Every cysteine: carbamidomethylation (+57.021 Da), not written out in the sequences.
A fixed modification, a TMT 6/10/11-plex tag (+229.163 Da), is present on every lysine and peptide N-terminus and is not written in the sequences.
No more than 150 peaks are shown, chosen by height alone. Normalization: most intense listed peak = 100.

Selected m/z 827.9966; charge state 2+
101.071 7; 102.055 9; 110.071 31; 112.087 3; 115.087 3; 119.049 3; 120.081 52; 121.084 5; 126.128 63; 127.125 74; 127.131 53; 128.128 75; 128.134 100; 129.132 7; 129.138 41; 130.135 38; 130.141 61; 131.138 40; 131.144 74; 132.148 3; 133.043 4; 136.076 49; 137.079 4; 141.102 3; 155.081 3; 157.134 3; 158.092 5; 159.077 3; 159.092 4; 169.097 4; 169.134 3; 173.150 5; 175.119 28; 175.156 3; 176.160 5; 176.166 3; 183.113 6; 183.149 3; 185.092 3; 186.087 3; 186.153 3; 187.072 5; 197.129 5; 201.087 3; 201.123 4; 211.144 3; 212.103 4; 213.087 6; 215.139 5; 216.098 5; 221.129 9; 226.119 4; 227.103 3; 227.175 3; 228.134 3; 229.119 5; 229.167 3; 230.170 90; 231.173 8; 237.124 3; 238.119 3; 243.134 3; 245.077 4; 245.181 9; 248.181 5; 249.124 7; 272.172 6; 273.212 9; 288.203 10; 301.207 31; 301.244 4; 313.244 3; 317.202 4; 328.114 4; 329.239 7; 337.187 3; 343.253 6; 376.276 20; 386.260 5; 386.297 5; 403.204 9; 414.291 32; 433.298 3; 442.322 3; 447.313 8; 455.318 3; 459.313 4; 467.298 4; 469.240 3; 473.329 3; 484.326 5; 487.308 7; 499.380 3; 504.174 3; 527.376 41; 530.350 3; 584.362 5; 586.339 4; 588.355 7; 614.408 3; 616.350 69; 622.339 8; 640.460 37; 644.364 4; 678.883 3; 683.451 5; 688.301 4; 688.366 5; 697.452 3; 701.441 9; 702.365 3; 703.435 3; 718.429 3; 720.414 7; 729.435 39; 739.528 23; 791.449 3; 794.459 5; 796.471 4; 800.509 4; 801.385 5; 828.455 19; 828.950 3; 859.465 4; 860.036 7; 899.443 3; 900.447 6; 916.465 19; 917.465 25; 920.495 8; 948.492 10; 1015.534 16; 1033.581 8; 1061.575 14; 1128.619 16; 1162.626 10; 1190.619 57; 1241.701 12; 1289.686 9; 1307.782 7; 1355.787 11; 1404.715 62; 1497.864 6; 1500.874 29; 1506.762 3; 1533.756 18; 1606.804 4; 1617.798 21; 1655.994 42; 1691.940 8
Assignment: ALLLVPASVNCLR [firm]
Theoretical neutral mass: 1653.9803 Da
Explained intensity: 50%
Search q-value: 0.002
Protein: Nucleoporin NUP188 (NUP188, Q5SRE5)
Taxon: Homo sapiens
Measured neutral mass: 1653.979 Da
What each peak is:
112.087  imm. R-NH3
126.128  reporter ion
127.125  reporter ion
127.131  reporter ion
128.128  reporter ion
128.134  reporter ion
129.132  reporter ion
129.138  reporter ion
130.135  reporter ion
130.141  reporter ion
131.138  reporter ion
131.144  reporter ion
132.148  reporter ion 13C
133.043  imm. C(cam)
158.092  y1-NH3
175.119  y1
230.170  intact tag
231.173  intact tag 13C
273.212  a1
288.203  y2
301.207  b1
386.297  a2
414.291  b2
469.240  int. PASVN
499.380  a3
527.376  b3
640.460  b4
739.528  b5
899.443  y8-NH3
916.465  y8
1015.534  y9
1128.619  y10
1241.701  y11

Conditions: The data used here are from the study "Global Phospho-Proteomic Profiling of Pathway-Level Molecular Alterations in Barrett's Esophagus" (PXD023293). Species sampled: Homo sapiens. Conditions of this sample: material: esophageal biopsy; multiplexed: Barrett's esophagus, paired adjacent normal and non-Barrett's control biopsies. Digest: trypsin. The mass spectrometer was Q Exactive HF-X. Fragments with a clear isotope pattern were recalculated as singly charged ions.